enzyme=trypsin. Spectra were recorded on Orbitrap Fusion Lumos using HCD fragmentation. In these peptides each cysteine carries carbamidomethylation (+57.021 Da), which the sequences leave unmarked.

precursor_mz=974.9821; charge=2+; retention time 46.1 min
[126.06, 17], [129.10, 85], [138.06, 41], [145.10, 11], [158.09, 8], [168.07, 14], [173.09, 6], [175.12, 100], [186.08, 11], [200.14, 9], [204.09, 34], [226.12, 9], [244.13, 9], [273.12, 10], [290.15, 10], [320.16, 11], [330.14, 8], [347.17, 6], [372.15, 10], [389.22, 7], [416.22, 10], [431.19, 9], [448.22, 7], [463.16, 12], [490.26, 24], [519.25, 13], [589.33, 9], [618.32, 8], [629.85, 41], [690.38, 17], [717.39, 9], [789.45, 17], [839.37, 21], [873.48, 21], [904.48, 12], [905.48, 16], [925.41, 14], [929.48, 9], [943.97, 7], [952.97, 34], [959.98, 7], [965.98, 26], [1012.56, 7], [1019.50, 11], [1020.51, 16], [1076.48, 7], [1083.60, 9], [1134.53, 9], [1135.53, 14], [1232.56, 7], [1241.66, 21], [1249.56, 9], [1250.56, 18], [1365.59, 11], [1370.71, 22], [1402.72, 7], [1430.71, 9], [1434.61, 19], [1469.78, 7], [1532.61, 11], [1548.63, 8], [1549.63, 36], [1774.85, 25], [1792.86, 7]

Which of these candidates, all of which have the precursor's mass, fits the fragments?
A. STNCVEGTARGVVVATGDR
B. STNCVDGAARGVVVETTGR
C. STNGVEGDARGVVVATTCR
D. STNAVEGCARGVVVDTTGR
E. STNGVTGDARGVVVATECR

A, sequence STNCVEGTARGVVVATGDR. b and y ions matched in the spectrum: 14 for A, 3 for B, 3 for C, 2 for D and 2 for E.

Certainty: 0.99
Peaks accounted for:
m/z 175.12: y1
m/z 629.85: y13^2
m/z 965.98: precursor-H2O^2
m/z 1774.85: b18
m/z 1370.71: y14-NH3
m/z 1241.66: y13-NH3
m/z 873.48: y9
m/z 519.25: y5
m/z 463.16: b4
m/z 273.12: y2-NH3
m/z 290.15: y2
m/z 717.39: y7
m/z 1083.60: y11-NH3
m/z 1430.71: b14
m/z 431.19: y4-NH3
m/z 158.09: y1-NH3
m/z 618.32: y6
m/z 330.14: y3-NH3
m/z 1402.72: a14
m/z 448.22: y4
m/z 1232.56: b12
m/z 1469.78: y15-NH3
m/z 1076.48: b10
m/z 1012.56: y10-NH3
m/z 347.17: y3